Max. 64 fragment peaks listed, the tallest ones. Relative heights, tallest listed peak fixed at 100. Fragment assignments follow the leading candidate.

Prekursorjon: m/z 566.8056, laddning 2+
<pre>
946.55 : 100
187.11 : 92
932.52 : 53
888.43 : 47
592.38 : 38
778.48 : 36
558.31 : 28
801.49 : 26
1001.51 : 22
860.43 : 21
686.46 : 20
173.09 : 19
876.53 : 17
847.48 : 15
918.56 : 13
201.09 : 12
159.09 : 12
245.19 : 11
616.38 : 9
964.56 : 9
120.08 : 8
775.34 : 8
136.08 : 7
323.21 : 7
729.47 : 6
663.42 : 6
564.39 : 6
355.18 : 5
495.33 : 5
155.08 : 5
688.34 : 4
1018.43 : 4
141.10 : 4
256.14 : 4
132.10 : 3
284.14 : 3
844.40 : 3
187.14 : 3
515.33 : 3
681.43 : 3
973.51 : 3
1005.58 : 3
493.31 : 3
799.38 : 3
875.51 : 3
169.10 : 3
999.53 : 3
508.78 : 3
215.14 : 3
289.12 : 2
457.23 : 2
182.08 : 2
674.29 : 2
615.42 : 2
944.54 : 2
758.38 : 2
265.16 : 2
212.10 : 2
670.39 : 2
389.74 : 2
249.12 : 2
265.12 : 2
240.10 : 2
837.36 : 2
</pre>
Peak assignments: 132.10 -> y1 +L | 245.19 -> y2 +L | 615.42 -> y5 +RTI | 686.46 -> y6 +A | 801.49 -> y7 +D | 932.52 -> y8 +M | 201.09 -> b2 +AE | 674.29 -> b6 | 775.34 -> b7 +T | 888.43 -> b8 +I | 1001.51 -> b9 +L | 173.09 -> a2 | 860.43 -> a8 | 973.51 -> a9
Peptide: AEMDARTILL, 0.99
Formula: C48H85N13O16S
Monoisotopic mass: 1131.5958 Da
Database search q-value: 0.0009
Source protein: Ras GTPase-activating-like protein IQGAP1 (IQGAP1, P46940)
Position in protein: 1377-1386
Neutral mass: 1131.597 Da
Another precursor seems to contribute: APWPPKGLVPA/2 at m/z 566.83, with 169.10 -> b2 | 187.11 -> y2 | 355.18 -> b3 | 681.43 -> y7 | 778.48 -> y8 | 847.48 -> b8 | 946.55 -> b9 | 964.56 -> y9

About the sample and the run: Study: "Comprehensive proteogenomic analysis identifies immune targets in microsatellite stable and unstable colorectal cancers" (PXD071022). Sample: Homo sapiens. Sample details: material: primary tumor tissue (large intestine); clinical group: mucinous adenocarcinoma; extract: HLA class I peptides (W6/32 immunoprecipitation). Enzyme field: none; sample not digested. Spectra were acquired on Orbitrap Ascend.